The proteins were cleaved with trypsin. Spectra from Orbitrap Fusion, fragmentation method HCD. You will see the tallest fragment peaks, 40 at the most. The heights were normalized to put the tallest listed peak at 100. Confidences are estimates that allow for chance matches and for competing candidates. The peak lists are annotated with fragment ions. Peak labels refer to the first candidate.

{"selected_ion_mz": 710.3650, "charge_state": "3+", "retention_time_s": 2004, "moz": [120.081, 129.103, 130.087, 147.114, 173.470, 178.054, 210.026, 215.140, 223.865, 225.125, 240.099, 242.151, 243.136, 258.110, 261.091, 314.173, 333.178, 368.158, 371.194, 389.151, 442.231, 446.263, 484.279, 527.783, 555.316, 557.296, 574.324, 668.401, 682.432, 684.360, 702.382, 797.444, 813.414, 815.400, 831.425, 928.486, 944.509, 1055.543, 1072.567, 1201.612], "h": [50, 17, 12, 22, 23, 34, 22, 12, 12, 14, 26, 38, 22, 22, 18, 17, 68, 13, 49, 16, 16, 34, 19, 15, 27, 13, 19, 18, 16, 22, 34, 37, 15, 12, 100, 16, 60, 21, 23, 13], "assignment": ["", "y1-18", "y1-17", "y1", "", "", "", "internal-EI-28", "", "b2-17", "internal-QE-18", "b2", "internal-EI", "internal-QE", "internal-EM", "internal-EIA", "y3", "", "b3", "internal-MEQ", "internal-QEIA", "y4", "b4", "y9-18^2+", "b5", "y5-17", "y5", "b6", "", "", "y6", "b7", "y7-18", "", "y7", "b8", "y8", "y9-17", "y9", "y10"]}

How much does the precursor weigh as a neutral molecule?
It comes to 2128.073 Da, via (m/z − 1.00728) × 3.

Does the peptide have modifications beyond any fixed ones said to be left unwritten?
No modifications to list.

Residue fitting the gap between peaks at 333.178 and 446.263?
The observed gap, 113.085, agrees with the residue mass of leucine or isoleucine (L/I), 113.084.

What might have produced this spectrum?
LQEIALEMEQLEQQIGEK - near certain

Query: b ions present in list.
b2, b3, b4, b5, b6, b7 and b8.

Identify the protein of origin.
RNA polymerase sigma factor SigA (rpoD, Q1PW65, Kuenenia stuttgartiensis), residues 243 to 260.